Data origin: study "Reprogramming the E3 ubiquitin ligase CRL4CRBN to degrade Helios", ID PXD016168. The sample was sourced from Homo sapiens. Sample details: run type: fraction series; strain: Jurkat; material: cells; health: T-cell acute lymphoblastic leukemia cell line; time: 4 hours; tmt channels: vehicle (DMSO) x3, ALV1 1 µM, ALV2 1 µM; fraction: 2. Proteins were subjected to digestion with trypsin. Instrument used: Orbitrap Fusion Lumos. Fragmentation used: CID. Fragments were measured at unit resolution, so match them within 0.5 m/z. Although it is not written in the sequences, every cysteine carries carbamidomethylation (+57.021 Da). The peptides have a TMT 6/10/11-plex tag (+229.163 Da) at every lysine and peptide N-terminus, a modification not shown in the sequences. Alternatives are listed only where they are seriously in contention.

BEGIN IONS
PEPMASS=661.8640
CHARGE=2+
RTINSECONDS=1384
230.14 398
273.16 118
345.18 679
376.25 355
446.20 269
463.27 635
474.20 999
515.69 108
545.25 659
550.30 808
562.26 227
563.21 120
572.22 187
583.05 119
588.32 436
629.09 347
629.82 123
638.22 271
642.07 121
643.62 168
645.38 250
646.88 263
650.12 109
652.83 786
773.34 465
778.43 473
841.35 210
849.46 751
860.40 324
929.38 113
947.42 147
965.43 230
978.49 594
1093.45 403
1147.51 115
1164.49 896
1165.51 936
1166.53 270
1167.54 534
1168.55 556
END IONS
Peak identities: 376.25 (y1), 463.27 (y2), 550.30 (y3), 778.43 (y5), 849.46 (y6), 978.49 (y7), 345.18 (b1), 474.20 (b2), 545.25 (b3), 773.34 (b5), 860.40 (b6), 947.42 (b7), 645.38 (y4-H2O), 929.38 (b7-H2O), 446.20 (a2), 652.83 (parent-H2O++)
Top candidate: DEADLSSK 99%
Modifications: only the fixed ones
Calculated mass: 1321.7131 Da
Share of listed intensity explained: 53%
Bond coverage: 6 of 7
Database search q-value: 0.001
From protein: Transmembrane protein 209 (TMEM209, Q96SK2)
Organism: Homo sapiens